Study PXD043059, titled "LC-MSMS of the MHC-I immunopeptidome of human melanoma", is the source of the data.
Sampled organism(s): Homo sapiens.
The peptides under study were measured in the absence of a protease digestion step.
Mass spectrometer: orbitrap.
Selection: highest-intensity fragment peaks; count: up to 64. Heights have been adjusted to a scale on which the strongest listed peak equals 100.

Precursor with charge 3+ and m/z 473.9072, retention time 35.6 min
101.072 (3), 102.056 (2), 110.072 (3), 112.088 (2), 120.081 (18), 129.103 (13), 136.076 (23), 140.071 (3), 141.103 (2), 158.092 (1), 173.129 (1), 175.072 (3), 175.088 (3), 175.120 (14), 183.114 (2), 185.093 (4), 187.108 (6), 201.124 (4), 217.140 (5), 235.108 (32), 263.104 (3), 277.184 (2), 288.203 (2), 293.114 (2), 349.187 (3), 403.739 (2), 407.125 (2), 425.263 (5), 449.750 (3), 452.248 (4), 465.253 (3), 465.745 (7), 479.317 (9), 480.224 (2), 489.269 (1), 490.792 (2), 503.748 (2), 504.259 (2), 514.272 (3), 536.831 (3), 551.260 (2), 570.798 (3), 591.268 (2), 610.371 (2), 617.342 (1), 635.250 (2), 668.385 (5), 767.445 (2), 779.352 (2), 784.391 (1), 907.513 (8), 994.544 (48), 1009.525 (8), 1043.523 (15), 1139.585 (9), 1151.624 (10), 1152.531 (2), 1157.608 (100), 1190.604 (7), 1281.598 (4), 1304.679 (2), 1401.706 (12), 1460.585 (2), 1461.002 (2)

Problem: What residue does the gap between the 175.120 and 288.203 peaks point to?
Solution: Peak-to-peak difference 113.083; matches leucine or isoleucine (L/I), residue mass 113.084.

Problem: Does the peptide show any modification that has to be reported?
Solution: No reportable modification.

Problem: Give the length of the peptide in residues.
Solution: 11 residues in total.

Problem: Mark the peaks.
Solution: y1 175.120, y2 288.203, y3 425.263, y4^2+ 277.184, y5 668.385, y7^2+ 449.750, y8^2+ 514.272, y9 1190.604, y1-17 158.092, y8-18 1009.525, b5-18 635.250, a1 101.072, immonium E 102.056, immonium H 110.072, immonium R-17 112.088, immonium Y 136.076

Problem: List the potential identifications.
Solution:
- QTYEMVDKHIR, 0.99

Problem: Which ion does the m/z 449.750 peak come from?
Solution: The ion y7^2+ accounts for m/z 449.750: the last 7 residues (MVDKHIR), charge 2+.

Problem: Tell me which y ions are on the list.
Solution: y1, y2, y3, y4, y5, y7, y8 and y9.